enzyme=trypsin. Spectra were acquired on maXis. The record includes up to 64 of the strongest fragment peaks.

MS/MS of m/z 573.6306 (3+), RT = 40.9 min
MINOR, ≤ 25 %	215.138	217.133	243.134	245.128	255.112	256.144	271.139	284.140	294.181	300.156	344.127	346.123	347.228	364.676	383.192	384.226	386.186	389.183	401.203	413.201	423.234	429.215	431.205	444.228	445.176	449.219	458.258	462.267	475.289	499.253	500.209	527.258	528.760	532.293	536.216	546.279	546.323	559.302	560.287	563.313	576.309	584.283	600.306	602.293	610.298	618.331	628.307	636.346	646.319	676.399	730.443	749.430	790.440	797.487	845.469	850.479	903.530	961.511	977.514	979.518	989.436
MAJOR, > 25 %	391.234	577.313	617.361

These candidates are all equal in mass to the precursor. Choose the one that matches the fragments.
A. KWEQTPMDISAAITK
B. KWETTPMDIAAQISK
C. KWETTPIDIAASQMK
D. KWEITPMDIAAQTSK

B, namely KWETTPMDIAAQISK.

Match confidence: 0.99
Matched peaks:
271.14  internal-AAQ
300.16  internal-TTP
344.13  internal-PMD
347.23  y3
423.23  y8^2
445.18  internal-TPMD
458.26  y4-NH3
475.29  y4
527.26  b4-H2O
546.32  y5
617.36  y6
628.31  b5-H2O
646.32  b5
730.44  y7
845.47  y8
989.44  b8